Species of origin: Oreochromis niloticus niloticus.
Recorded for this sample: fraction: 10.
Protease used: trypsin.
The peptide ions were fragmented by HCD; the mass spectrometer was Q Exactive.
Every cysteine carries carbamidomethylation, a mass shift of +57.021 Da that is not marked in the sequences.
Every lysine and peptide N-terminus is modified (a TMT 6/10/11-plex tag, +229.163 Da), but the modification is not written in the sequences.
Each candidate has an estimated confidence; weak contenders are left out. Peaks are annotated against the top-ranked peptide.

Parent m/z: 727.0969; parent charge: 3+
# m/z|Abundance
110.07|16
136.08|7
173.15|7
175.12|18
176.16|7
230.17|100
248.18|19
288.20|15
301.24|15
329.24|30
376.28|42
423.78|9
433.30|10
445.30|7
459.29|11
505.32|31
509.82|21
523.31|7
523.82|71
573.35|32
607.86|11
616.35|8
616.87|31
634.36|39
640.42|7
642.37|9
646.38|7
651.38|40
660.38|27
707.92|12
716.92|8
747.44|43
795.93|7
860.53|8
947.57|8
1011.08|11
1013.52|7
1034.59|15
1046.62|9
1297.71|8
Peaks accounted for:
376.28 → y1
505.32 → y2
634.36 → y3
747.44 → y4
860.53 → y5
947.57 → y6
1034.59 → y7
423.78 → b4++
459.29 → b5++
1046.62 → b6
523.82 → b6++
573.35 → b7++
616.87 → b8++
660.38 → b9++
716.92 → b10++
616.35 → y3-H2O
607.86 → b8-H2O++
651.38 → b9-H2O++
707.92 → b10-H2O++
230.17 → tag ion
Best hit: KTGTAEVSSILEEK
Estimated probability: 0.99
Modified residues: only the fixed ones | Chemical formula: C87[13C]12H170N19[15N]3O31 | Precursor error: -1.3 ppm | Explained intensity: 70% | Backbone bonds with an ion: 10 of 13 | Taxon: Oreochromis niloticus | Neutral mass: 2178.269 Da